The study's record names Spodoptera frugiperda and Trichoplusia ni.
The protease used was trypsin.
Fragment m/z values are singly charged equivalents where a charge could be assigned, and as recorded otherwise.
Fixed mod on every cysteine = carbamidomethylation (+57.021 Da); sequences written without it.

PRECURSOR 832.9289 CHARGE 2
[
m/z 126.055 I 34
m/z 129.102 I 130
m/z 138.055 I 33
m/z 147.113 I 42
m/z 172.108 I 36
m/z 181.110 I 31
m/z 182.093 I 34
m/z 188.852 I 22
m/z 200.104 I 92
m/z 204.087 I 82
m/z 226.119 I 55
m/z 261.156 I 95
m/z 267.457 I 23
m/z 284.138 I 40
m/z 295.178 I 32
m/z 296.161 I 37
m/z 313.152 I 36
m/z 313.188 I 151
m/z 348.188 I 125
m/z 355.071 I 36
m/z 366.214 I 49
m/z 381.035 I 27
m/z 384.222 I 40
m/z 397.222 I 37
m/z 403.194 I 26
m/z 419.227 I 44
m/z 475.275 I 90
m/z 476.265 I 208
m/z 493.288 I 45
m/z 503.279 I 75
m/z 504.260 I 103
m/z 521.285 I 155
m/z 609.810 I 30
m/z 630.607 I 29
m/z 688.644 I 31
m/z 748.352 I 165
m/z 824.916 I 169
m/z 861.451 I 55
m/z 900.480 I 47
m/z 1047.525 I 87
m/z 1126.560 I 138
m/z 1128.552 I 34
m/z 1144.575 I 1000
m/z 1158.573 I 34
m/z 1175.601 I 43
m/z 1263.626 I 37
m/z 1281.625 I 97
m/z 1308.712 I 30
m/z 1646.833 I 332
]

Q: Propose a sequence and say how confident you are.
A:
1. QALAHPWISGNAASNK	0.99

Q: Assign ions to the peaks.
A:
129.102	y1-H2O
147.113	y1
172.108	a2
182.093	b2-H2O
200.104	b2
261.156	y2
284.138	int PW
295.178	b3-H2O
296.161	b3-NH3
313.188	b3
348.188	y3
366.214	b4-H2O
384.222	b4
397.222	int PWI
419.227	y4
493.288	a5
503.279	b5-H2O
504.260	b5-NH3
521.285	b5
748.352	y8
861.451	y9
900.480	b8-NH3
1047.525	y10
1126.560	y11-H2O
1144.575	y11
1158.573	b11-NH3
1175.601	b11
1263.626	y12-H2O
1281.625	y12

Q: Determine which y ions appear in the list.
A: y1, y2, y3, y4, y8, y9, y10, y11 and y12.

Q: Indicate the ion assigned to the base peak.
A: m/z 1144.575 is identified as y11, representing the last 11 residues (PWISGNAASNK), charge 1+.

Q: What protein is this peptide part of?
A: Calcium/calmodulin-dependent protein kinase type 1-like (LOC113497208, A0A7E5VVY7, Trichoplusia ni), residues 292 to 307.

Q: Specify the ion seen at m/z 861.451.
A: The peak at m/z 861.451 belongs to y9, i.e. the last 9 residues (ISGNAASNK), charge 1+.